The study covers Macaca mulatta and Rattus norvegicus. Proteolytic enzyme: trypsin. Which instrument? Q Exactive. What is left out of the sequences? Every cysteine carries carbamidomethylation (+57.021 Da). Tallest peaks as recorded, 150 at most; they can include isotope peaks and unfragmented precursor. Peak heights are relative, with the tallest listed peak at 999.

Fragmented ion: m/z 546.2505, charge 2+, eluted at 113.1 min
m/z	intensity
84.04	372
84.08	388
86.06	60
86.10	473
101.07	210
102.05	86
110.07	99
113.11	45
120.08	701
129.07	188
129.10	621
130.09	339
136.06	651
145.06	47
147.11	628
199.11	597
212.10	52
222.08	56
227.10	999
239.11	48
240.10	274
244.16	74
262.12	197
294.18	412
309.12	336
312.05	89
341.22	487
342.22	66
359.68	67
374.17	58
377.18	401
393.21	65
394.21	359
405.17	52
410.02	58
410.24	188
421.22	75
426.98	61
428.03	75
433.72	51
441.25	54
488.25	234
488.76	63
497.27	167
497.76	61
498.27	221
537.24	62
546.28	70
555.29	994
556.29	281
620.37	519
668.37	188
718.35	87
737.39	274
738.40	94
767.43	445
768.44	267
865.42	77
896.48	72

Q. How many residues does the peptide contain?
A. Length: 9 residues.

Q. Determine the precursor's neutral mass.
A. By the relation M = (m/z − 1.00728) × 2, M is 1090.486 Da.

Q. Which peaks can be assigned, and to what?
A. 147.11 = y1, 294.18 = y2, 441.25 = y3, 498.27 = y4, 555.29 = y5, 668.37 = y6, 129.10 = y1-H2O, 130.09 = y1-NH3, 737.39 = y7-H3PO4, 239.11 = b2-H2O, 240.10 = b2-NH3, 101.07 = a1, 537.24 = precursor-H2O++, 262.12 = internal-GGF, 84.04 = Imm-Q-NH3, 84.08 = Imm-K-NH3, 86.10 = Imm-L/I, 120.08 = Imm-F, 556.29 = y5 iso1

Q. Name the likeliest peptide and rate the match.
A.
  QQS(ph)LGGFFK (0.99)

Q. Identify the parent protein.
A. Brain enriched myelin associated protein 1 (BCAS1, A0A5F8A9E1, Macaca mulatta), residues 595 to 603; number of other genes with the same peptide: 1.